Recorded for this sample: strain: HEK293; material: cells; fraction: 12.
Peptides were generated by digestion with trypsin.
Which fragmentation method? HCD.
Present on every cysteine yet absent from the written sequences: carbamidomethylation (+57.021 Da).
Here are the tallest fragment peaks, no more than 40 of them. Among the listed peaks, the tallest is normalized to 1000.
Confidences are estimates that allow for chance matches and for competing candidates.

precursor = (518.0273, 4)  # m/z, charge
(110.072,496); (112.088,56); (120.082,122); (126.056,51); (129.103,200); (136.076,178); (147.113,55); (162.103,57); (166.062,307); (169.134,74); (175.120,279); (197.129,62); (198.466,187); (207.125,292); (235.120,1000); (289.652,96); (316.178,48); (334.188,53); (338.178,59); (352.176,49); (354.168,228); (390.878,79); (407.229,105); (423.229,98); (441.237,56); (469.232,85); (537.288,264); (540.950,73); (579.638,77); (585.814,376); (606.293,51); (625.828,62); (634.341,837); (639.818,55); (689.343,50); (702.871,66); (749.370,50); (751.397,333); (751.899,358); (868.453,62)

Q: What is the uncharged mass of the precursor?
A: 2068.080 Da; that is (m/z − 1.00728) times 4.

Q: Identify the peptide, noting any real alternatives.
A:
- VPHPHPHPPPYPHFTRR	firm

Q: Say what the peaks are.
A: 175.12 [y1], 407.23 [y6^2+], 537.29 [y8^2+], 585.81 [y9^2+], 390.88 [y9^3+], 634.34 [y10^2+], 423.23 [y10^3+], 702.87 [y11^2+], 751.40 [y12^2+], 868.45 [y14^2+], 197.13 [b2], 334.19 [b3], 625.83 [y10-NH3^2+], 316.18 [b3-H2O], 169.13 [a2], 207.13 [internal PH-CO], 235.12 [internal PH], 469.23 [internal PHPH], 689.34 [internal PHPPPY], 110.07 [imm H], 112.09 [imm R-NH3], 120.08 [imm F], 136.08 [imm Y], 751.90 [y12^2+ M+1]